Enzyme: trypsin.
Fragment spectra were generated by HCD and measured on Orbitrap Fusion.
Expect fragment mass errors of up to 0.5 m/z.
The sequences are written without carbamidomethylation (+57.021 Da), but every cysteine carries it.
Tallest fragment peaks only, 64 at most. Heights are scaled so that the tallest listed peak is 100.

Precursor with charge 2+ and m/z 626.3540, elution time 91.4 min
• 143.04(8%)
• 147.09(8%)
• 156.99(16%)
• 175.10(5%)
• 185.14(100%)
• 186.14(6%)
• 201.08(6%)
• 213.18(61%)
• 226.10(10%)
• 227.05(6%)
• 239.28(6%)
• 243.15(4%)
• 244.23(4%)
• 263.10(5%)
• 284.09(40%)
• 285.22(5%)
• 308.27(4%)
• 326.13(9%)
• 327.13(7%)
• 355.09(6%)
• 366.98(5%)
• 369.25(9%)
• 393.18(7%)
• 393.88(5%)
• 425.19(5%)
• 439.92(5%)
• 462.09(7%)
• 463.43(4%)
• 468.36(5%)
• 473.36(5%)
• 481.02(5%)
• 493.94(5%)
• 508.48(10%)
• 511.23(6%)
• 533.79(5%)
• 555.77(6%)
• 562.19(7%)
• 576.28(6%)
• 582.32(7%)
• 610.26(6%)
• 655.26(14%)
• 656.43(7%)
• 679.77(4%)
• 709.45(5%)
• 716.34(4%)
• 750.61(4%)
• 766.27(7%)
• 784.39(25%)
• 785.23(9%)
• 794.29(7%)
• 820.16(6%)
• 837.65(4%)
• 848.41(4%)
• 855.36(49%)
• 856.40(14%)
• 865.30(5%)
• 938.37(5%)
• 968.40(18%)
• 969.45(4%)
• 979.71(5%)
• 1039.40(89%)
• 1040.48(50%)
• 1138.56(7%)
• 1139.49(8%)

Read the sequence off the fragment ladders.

The precursor, m/z 626.3540 with charge state 2+, has neutral mass 1250.693 Da.

Reading from the C-terminal end, the y series starts at water plus a proton (19.018):
y1 147.09: +128.07 = K/Q
y3 393.18: +246.09 = a gap that may be D + M, or F + V, or M(+15.99) + V (this step gives no order)
y4 508.48: +115.30 = D
y5 655.26: +146.78 = F
y6 784.39: +129.13 = E
y7 855.36: +70.97 = A
y8 968.40: +113.04 = L/I
y9 1039.40: +71.00 = A
y10 1138.56: +99.16 = V
Last y ion to MH+: 113.14 = L/I

Beginning at a proton (1.007), read the b ions from the N-terminus:
b2 213.18: +212.17 = a gap that may be D + P, or L/I + V (this step gives no order)
b3 284.09: +70.91 = A
b5 468.36: +184.27 = a gap that may be A + L/I, or P + S (this step gives no order)

Reading, N- to C-terminus: LVALAEFD{246.09}(K/Q) (unresolved stretches are given as masses). I and L are not distinguished.

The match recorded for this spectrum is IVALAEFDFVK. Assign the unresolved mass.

Gap 246.09 -> FV (246.137)
The whole peptide comes to 1250.691 Da, against 1250.693 measured.

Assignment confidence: confident
Ions assigned:
| m/z | ion |
|---|---|
| 185.14 | a2 |
| 1039.40 | y9 |
| 213.18 | b2 |
| 1040.48 | y9 isotope |
| 855.36 | y7 |
| 284.09 | b3 |
| 784.39 | y6 |
| 968.40 | y8 |
| 856.40 | y7 isotope |
| 655.26 | y5 |
| 508.48 | y4 |
| 369.25 | a4 |
| 785.23 | y6 isotope |
| 147.09 | y1 |
| 766.27 | y6-H2O |
| 656.43 | y5 isotope |
| 1138.56 | y10 |
| 393.18 | y3 |
| 468.36 | b5 |
| 969.45 | y8 isotope |
| 716.34 | a7 |